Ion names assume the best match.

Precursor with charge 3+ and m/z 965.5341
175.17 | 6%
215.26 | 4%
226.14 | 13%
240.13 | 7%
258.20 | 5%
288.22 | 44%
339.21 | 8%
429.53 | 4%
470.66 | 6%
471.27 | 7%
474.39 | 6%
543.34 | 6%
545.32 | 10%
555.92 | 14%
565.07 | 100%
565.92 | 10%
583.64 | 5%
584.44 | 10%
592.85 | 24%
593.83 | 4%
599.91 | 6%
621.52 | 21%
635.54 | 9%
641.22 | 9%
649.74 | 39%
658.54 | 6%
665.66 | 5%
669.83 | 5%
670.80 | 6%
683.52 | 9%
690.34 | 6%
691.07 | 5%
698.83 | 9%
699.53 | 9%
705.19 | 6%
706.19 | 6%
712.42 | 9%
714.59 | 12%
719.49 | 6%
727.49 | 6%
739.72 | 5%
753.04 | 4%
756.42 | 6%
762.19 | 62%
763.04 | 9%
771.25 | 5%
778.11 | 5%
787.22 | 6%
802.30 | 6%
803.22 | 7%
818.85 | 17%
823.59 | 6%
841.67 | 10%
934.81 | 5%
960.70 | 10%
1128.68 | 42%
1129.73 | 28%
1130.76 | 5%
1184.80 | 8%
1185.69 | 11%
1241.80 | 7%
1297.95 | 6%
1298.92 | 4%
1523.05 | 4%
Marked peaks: 175.17 is y1, 288.22 is y2, 474.39 is y4, 545.32 is y5, 658.54 is y6, 960.70 is y10, 1128.68 is y12, 565.07 is y12++, 1241.80 is y13, 621.52 is y13++, 215.26 is b2, 714.59 is b7, 543.34 is b10++, 1184.80 is b11, 592.85 is b11++, 649.74 is b12++, 698.83 is b13++, 771.25 is b15++, 712.42 is y15-H2O++, 762.19 is b15-H2O++, 818.85 is b16-H2O++ or b16-NH3++, 1129.73 is y12 13C
Assignment: VDTLDGLKENVIVGSLIPAGTGSLAADIR
Reliability: confident
Modifications: none | Error: +1.5 ppm | Backbone bonds with an ion: 15 of 28 | From protein: DNA-directed RNA polymerase subunit beta' (rpoC, A9W8N9) | Protein positions: 1343-1371 | Taxon: Methylorubrum extorquens | Residues whose order the peaks leave open: V1-D2, T3-L7, K8-N10, G14-S15, P18-A19, G20-S23, A26-D27

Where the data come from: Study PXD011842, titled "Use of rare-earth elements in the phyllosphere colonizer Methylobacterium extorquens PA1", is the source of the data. Sample: Methylorubrum extorquens PA1. Cells lysed in 8 M urea by sonication, reduced with TCEP, alkylated with iodoacetamide, trypsin-digested, C18-desalted; nanoLC on a 50 cm EASY-Spray C18 column, Orbitrap Fusion DDA top-speed with HCD and ion-trap MS2. Sample details: strain: PA1; material: bacterial cells. The digest was prepared with trypsin. The spectra come from Orbitrap Fusion, and fragmentation was by HCD. Expect fragment mass errors of up to 0.5 m/z.